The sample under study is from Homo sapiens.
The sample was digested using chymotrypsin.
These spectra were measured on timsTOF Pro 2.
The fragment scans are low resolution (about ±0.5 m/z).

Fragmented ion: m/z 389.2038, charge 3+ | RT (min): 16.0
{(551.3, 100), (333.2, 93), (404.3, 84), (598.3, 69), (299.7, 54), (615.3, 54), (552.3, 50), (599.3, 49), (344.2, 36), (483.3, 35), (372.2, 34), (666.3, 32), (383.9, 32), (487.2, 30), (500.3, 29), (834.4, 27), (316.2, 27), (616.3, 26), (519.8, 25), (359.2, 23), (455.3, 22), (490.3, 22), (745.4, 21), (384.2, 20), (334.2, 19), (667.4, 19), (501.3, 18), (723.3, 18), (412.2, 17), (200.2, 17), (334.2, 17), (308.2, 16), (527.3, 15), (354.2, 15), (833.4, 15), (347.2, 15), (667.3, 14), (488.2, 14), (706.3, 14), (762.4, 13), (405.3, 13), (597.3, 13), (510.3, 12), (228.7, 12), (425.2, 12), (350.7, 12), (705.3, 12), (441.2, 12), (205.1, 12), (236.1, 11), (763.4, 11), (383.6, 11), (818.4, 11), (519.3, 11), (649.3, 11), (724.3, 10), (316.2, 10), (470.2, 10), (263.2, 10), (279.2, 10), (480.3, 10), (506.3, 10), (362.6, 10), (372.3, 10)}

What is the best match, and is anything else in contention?
KKDGADFAKW
Match confidence: very high, 99%

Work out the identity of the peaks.
y1 205.1 | b6²⁺ 308.2 | y2-NH3 316.2 | y2 333.2 | a3 344.2 | b3-H2O 354.2 | b3 372.2 | p-H2O³⁺ 383.6 | y3 404.3 | y3 13C 405.3 | b4-NH3 412.2 | y8²⁺ 455.3 | b5 500.3 | y9²⁺ 519.3 | y4 551.3 | b6-H2O 597.3 | b6 615.3 | b6 13C 616.3 | y5 666.3 | y5 13C 667.3 | b7 762.4 | b8 833.4

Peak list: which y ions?
y1, y2, y3, y4, y5, y8 and y9.

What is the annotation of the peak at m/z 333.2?
m/z 333.2 corresponds to y2, i.e. the last 2 residues (KW), charge 1+.

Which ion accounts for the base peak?
It is y4 at m/z 551.3: the last 4 residues (FAKW), charge 1+.